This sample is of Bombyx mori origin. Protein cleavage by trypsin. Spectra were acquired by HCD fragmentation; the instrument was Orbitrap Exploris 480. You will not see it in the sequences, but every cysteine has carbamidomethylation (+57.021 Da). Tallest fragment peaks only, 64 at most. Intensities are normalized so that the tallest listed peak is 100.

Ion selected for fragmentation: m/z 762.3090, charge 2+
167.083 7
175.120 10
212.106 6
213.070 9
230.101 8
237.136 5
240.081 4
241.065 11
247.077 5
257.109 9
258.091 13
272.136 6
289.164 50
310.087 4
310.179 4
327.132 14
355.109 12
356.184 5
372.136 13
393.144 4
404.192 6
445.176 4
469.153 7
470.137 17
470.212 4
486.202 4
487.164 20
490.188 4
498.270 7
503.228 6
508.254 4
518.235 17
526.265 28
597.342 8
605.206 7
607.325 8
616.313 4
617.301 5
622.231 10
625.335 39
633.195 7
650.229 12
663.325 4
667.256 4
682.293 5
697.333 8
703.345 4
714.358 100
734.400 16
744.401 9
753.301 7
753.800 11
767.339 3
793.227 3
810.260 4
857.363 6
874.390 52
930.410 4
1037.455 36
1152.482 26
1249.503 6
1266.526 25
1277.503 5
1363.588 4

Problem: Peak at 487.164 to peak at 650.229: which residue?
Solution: A gap of 163.065 fits tyrosine (Y), residue mass 163.063.

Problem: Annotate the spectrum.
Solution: 175.120 = y(1) +R; 289.164 = y(2) +N; 404.192 = y(3) +D; 518.235 = y(4) +N; 617.301 = y(5) +V; 714.358 = y(6) +P; 874.390 = y(7) +C; 1037.455 = y(8) +Y; 1152.482 = y(9) +D; 1266.526 = y(10) +N; 1363.588 = y(11) +P; 682.293 = y(11)(2+); 258.091 = b(2) +CP; 372.136 = b(3) +N; 487.164 = b(4) +D; 650.229 = b(5) +Y; 810.260 = b(6) +C; 272.136 = y(2)-NH3; 697.333 = y(6)-NH3; 857.363 = y(7)-NH3; 1249.503 = y(10)-NH3; 240.081 = b(2)-H2O; 355.109 = b(3)-NH3; 469.153 = b(4)-H2O; 470.137 = b(4)-NH3; 633.195 = b(5)-NH3; 793.227 = b(6)-NH3; 622.231 = a(5); 753.301 = p-H2O(2+); 753.800 = p-NH3(2+); 212.106 = internal PN; 327.132 = internal PND; 393.144 = internal NDY

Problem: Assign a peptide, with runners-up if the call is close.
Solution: {"CPNDYCPVNDNR": 0.99}

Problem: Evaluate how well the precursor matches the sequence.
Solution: The mass error is +6.9 ppm, as the calculated m/z is 762.3037.

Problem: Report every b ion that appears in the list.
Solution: b2, b3, b4, b5 and b6.

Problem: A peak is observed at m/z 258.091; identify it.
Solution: The ion at m/z 258.091 is b(2), corresponding to the first 2 residues (CP), charge 1+.

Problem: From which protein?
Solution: EGF-like domain-containing protein (A0A8R2QS72), residues 2274 to 2285; the same sequence is also encoded elsewhere (other genes: 1).